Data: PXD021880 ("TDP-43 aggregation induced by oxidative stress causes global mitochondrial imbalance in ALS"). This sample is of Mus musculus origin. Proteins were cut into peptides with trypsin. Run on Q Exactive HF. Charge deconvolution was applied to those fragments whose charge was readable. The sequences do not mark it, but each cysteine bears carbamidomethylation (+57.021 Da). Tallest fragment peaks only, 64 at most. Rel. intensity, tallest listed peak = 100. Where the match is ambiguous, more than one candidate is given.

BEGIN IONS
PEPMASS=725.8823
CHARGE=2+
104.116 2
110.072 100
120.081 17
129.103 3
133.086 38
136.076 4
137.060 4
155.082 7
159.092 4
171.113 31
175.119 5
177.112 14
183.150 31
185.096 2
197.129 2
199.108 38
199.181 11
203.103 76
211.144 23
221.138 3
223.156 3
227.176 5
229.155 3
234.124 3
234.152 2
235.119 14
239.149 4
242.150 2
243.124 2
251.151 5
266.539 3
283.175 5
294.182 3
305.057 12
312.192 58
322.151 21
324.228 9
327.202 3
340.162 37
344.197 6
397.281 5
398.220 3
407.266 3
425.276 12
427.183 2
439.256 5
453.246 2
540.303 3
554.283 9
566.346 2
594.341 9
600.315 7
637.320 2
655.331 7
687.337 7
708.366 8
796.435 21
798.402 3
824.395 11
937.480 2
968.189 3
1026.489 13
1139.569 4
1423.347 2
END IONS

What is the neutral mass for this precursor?
It comes to 1449.750 Da, via (m/z − 1.00728) × 2.

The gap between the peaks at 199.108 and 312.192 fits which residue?
Taking the difference yields 113.084, in agreement with leucine or isoleucine (L/I), residue mass 113.084.

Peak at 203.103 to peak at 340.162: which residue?
Observed difference: 137.059. Matching residue: histidine (H). Residue mass: 137.059.

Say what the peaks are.
203.103 [y2], 340.162 [y3], 453.246 [y4], 600.315 [y5], 796.435 [y7], 1026.489 [y9], 1139.569 [y10], 199.108 [b2], 312.192 [b3], 425.276 [b4], 540.303 [b5], 655.331 [b6], 322.151 [y3-H2O], 294.182 [b3-H2O], 407.266 [b4-H2O], 637.320 [b6-H2O], 171.113 [a2], 397.281 [a4], 183.150 [internal PL-CO], 197.129 [internal PV], 199.181 [internal LL-CO], 211.144 [internal PL], 223.156 [internal IH-CO], 227.176 [internal LL], 235.119 [internal HP], 251.151 [internal IH], 324.228 [internal PLL], 344.197 [internal PVF], 398.220 [internal FIH], 427.183 [internal DDPV], 439.256 [internal PLLD], 554.283 [internal PLLDD], 594.341 [internal PVFIH], 110.072 [immonium H], 120.081 [immonium F]

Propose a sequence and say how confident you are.
TPLLDDPVFIHPS (very strong)

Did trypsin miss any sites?
Missed sites: 0.